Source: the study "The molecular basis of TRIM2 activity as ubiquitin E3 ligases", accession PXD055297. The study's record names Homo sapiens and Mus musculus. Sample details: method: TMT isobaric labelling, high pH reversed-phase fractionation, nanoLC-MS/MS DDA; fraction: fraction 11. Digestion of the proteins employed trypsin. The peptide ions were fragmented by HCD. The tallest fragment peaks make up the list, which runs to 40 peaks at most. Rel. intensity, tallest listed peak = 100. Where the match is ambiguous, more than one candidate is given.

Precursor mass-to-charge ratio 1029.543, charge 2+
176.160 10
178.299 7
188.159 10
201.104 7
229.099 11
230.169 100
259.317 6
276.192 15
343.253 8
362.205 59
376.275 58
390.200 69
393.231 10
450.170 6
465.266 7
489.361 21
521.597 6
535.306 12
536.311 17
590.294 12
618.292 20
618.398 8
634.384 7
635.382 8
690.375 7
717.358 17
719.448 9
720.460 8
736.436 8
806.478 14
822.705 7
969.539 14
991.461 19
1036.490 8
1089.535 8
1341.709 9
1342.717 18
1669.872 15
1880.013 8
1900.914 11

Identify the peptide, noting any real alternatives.
* [TMT6plex]-C[Carbamidomethyl]PMVGSEVYSTEIK[TMT6plex] (90%)

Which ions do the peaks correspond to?
376.28 (y1), 489.36 (y2), 618.40 (y3), 719.45 (y4), 806.48 (y5), 969.54 (y6), 1341.71 (y10), 390.20 (b1), 618.29 (b3), 717.36 (b4), 1089.54 (b8), 362.21 (a1), 590.29 (a3), 201.10 (int. PM-CO), 229.10 (int. PM), 230.17 (intact tag)

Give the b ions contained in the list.
b1, b3, b4 and b8.

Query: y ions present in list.
y1, y2, y3, y4, y5, y6 and y10.

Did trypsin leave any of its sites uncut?
Count: 0.